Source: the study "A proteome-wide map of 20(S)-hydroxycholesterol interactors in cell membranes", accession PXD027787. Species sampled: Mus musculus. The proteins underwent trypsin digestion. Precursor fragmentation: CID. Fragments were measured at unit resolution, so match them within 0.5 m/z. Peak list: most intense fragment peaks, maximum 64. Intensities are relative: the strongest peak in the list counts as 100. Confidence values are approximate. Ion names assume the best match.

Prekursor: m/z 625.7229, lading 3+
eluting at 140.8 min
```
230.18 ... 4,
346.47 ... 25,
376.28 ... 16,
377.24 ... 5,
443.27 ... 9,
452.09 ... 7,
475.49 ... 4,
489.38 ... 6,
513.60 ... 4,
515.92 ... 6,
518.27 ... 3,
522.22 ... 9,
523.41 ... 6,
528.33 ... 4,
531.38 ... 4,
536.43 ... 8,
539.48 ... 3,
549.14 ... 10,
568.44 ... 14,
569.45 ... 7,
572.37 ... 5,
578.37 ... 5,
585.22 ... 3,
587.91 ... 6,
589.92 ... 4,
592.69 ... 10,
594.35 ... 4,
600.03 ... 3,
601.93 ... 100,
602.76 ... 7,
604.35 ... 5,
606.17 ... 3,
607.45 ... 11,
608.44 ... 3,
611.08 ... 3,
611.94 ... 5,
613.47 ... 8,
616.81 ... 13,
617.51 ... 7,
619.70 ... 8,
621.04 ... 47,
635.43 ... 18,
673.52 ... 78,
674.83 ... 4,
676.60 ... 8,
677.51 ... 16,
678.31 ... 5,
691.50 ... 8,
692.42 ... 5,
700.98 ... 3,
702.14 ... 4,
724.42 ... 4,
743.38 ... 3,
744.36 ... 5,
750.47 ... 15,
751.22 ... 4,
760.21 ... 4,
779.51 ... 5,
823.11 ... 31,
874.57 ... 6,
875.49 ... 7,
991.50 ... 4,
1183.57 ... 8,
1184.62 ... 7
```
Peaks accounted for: 376.28 [y1 +K[TMT6plex]]; 475.49 [y2 +V]; 673.52 [y4 +PT]; 621.04 [y7++ +PLK[TMT6plex]]; 677.51 [y8++ +I]; 779.51 [y10++ +GF]; 823.11 [y11++ +S]; 549.14 [y11+++]; 522.22 [b5]; 635.43 [b6 +I]; 601.93 [b9++ +PLK[TMT6plex]]; 700.98 [b11++ +PT]; 750.47 [b12++ +V]; 377.24 [y1 isotope]
Possible peptides:
1. MVSGFIPLK[TMT6plex]PTVK[TMT6plex] - 99%
Theoretical neutral mass: 1874.1469 Da | Observed mass: 1874.147 Da